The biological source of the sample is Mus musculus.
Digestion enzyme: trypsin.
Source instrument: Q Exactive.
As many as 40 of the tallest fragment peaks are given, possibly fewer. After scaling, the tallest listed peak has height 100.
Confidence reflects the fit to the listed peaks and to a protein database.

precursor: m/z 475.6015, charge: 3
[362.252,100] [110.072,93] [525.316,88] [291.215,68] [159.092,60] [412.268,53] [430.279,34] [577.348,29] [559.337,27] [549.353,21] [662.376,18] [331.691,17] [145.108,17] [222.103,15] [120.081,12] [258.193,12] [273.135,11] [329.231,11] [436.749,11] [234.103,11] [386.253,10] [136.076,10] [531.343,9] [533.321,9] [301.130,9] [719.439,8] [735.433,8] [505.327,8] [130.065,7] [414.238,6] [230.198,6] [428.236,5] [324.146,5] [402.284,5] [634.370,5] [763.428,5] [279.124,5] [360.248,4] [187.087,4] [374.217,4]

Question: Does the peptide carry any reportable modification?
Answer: Yes, modified as follows: an iTRAQ 4-plex tag on the N-terminus and an iTRAQ 4-plex tag on K9.

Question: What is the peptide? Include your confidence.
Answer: (+144.10)-LATFWHYAK(+144.10)
Chance of being right: 99%
Next best: none close

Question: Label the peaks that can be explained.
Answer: {"110.072": "imm H", "120.081": "imm F", "136.076": "imm Y", "145.108": "cleaved tag", "159.092": "imm W", "230.198": "a1", "258.193": "b1", "273.135": "internal-HY-CO", "291.215": "y1", "301.130": "internal-HY", "324.146": "internal-WH", "329.231": "b2", "331.691": "y4++", "362.252": "y2", "402.284": "a3", "412.268": "b3-H2O", "430.279": "b3", "525.316": "y3", "549.353": "a4", "559.337": "b4-H2O", "577.348": "b4", "662.376": "y4", "735.433": "a5", "763.428": "b5"}

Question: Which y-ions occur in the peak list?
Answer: y1, y2, y3 and y4.

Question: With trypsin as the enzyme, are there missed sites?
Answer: Missed cleavages: none.